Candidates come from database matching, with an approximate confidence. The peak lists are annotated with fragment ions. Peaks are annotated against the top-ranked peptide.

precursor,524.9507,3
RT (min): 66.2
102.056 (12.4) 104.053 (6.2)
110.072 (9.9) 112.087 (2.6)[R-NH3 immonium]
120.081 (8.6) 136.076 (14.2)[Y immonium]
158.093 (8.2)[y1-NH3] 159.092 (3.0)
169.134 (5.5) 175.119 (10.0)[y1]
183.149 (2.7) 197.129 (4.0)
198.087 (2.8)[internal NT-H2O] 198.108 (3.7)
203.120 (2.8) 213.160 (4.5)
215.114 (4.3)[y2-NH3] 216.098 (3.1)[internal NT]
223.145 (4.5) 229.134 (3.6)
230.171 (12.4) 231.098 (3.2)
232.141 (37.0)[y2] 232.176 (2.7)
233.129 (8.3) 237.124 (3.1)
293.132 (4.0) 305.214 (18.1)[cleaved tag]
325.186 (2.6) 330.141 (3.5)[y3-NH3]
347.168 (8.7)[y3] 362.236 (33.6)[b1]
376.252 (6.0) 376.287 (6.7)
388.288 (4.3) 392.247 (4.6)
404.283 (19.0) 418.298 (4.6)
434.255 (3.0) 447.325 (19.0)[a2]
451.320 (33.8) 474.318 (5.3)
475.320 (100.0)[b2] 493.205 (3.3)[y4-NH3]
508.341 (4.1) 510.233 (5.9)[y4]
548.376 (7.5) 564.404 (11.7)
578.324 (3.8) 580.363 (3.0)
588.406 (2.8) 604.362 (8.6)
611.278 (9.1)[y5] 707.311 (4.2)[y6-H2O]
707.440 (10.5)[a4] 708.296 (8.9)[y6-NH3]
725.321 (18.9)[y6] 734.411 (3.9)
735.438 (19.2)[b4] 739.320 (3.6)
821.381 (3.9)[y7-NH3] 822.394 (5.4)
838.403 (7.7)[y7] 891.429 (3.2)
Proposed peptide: [TMTpro]-GIPYLNTYDGR
Confidence in the match: 0.99
Modifications: a TMTpro tag on the N-terminus
Elemental formula: C65[13C]7H110N16[15N]2O21
Monoisotopic mass: 1571.8268 Da
Precursor error: +2.2 ppm
Explained intensity: 59%
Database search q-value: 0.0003
Residues the ladder does not order: P3-Y4

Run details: The sample comes from Arabidopsis thaliana. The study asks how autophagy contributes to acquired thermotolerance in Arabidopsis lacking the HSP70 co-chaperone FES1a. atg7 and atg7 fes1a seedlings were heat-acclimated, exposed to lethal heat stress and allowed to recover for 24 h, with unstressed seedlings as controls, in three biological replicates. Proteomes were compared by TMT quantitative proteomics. Conditions of this sample: material: seedlings; medium: MS solid medium. enzyme=trypsin. Which instrument and fragmentation? Q Exactive HF and HCD.